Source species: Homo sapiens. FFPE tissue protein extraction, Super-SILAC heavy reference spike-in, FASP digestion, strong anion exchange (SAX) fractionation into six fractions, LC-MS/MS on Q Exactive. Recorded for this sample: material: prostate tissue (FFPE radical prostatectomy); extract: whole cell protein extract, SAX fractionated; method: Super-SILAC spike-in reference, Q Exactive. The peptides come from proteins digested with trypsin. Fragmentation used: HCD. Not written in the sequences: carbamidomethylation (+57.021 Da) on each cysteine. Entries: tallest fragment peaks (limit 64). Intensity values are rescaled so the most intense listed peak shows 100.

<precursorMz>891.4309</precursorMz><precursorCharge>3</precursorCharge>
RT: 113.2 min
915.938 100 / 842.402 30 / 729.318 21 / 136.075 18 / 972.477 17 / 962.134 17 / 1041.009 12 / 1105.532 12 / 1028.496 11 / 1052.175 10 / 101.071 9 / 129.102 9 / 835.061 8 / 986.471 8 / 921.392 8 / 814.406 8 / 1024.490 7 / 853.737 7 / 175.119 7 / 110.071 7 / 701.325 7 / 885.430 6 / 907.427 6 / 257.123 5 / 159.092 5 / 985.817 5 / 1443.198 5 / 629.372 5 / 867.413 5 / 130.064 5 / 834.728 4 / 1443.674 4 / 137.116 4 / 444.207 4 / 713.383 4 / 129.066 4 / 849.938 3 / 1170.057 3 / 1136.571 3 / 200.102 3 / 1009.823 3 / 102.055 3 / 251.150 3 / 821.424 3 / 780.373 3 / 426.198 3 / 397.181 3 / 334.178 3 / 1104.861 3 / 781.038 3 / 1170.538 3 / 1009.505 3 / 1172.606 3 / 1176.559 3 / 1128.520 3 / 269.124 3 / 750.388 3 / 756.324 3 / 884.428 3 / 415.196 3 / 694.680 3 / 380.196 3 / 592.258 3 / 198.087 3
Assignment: LGYEEHIPGQTRDWNEELQTTR
Conf.: 90%
PTMs: none | Chemical formula: C115H174N34O40 | Calculated mass: 2671.2627 Da | Matched intensity: 64% | Backbone bonds with an ion: 10 of 21 | Taxon: Homo sapiens | Measured neutral mass: 2671.271 Da
Fragment annotation: immonium Q at 101.071 | immonium E at 102.055 | immonium H at 110.071 | immonium Y at 136.075 | immonium W at 159.092 | y1 at 175.119 | internal HI at 251.150 | b3 at 334.178 | b5 at 592.258 | a6 at 701.325 | b6 at 729.318 | y19^3 at 780.373 | a7 at 814.406 | y20^3 at 834.728 | y20^3 isotope at 835.061 | b7 at 842.402 | y21^3 at 853.737 | y14^2 at 867.413 | p-H2O^3 at 885.430 | y15-NH3^2 at 907.427 | y15^2 at 915.938 | y16^2 at 972.477 | y17^2 at 1041.009 | y18^2 at 1105.532 | y19^2 at 1170.057 | y9 at 1176.559